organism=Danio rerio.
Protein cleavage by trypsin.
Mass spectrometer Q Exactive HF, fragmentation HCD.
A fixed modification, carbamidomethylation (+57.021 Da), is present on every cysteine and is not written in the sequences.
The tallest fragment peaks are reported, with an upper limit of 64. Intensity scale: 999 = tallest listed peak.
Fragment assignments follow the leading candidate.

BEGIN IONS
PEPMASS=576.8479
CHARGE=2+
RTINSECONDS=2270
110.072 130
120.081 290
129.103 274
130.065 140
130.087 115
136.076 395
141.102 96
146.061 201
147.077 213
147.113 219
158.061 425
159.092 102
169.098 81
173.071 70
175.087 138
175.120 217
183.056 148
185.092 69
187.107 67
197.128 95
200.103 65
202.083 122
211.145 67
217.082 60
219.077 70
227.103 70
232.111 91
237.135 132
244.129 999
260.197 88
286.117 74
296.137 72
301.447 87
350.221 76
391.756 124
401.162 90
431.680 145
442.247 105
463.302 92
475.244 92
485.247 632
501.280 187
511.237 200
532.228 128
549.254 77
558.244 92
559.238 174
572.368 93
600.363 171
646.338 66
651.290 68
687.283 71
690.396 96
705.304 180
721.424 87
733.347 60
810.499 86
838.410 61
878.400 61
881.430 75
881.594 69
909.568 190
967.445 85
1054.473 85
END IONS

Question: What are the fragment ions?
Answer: 147.077 = y1 +Q; 244.129 = y2 +P; 690.396 = y6; 237.135 = b2 +VH; 350.221 = b3 +L; 463.302 = b4 +L; 600.363 = b5 +H; 810.499 = b7 +PI; 909.568 = b8 +V; 227.103 = y2-NH3; 572.368 = a5; 110.072 = H immonium

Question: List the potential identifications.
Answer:
* VHLLHPIVPQ | 99%

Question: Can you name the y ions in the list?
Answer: y1, y2 and y6.